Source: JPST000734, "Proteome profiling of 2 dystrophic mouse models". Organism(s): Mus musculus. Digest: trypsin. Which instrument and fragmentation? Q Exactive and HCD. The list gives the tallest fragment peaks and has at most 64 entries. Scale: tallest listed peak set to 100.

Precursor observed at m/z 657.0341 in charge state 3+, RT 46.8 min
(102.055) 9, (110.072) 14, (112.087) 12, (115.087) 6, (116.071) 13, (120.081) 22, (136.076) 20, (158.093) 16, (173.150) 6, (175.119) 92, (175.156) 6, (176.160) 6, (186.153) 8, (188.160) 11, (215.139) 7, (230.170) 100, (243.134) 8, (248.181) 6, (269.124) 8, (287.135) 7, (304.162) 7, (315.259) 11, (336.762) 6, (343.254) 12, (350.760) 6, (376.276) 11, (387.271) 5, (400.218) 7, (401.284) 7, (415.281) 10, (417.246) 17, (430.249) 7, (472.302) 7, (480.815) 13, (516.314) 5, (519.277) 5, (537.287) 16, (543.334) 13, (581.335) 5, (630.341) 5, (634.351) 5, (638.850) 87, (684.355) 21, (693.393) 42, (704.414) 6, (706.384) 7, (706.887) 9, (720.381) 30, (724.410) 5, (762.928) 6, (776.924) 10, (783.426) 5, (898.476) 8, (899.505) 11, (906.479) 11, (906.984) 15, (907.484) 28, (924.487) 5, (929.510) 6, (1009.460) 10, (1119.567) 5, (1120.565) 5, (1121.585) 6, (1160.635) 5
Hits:
1) [TMT6plex]-LK[TMT6plex]ENW[Dioxidation]DYLLER	90%
Modifications: a TMT 6/10/11-plex tag on the N-terminus, a TMT 6/10/11-plex tag on K2 and dioxidation on W5; Molecular formula: C84[13C]8H143N19[15N]2O26; Theoretical neutral mass: 1968.0722 Da; Precursor mass error: +4.2 ppm; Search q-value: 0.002; Taxon: Mus musculus; Observed mass: 1968.080 Da; Order taken from the database: none
Annotation: 230.170 intact tag | 175.119 y1 | 638.850 b6^2 | 693.393 y5 | 720.381 b7^2 | 136.076 immonium Y | 417.246 y3 | 158.093 y1-NH3 | 112.087 immonium R-NH3 | 343.254 b1 | 315.259 a1 | 415.281 b3^2 | 776.924 b8^2 | 1009.460 y7-NH3 | 102.055 immonium E | 243.134 internal-LE | 472.302 b4^2 | 304.162 y2 | 215.139 internal-LE-CO | 287.135 y2-NH3 | 400.218 y3-NH3 | 350.760 b2^2 | 630.341 b6-NH3^2 | 581.335 b5^2